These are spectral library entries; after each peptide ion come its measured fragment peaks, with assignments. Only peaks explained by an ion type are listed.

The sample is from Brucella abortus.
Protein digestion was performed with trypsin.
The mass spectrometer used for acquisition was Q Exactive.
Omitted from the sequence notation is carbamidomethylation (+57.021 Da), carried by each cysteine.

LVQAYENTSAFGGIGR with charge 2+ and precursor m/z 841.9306
136.0767	210	imm. Y
172.1090	231	int(QA-CO)
175.1191	72	y1
185.1656	545	a2
200.1037	241	int(QA)
213.1607	334	b2
228.1347	66	int(VQ)
232.1406	271	y2
293.1132	83	int(YE)
341.2198	603	b3
363.1665	156	int(QAY)
402.2449	60	y4
412.2578	315	b4
459.2706	329	y5
606.3407	358	y6
677.3756	298	y7
726.8477	215	y14-H2O 2+
727.3449	265	y14-NH3 2+
764.4059	413	y8
865.4597	320	y9
962.4760	174	y10-NH3
979.5009	810	y10
1090.5175	70	y11-H2O
1091.5140	149	y11-NH3
1108.5372	906	y11
1254.5739	141	y12-NH3
1271.6029	999	y12
1325.6053	81	y13-NH3
1342.6343	734	y13
1343.6454	759	y13 isotope
1453.6812	182	y14-NH3
1470.6844	188	y14
Probability correct: 0.99

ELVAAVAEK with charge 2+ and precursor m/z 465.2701
130.0868	78	y1-NH3
147.1132	199	y1
171.1134	282	int(VA)
201.0875	65	int(AE)
215.1397	743	a2
225.1233	133	b2-H2O
242.1508	247	int(VAA)
243.1342	238	b2
258.1421	196	y2-H2O
276.1573	205	y2
324.1924	320	b3-H2O
341.2191	69	int(VAAV)
347.1933	473	y3
371.1923	77	int(AVAE)
395.2297	149	b4-H2O
446.2620	313	y4
517.2998	505	y5
588.3367	999	y6
687.4060	472	y7
Probability correct: 0.99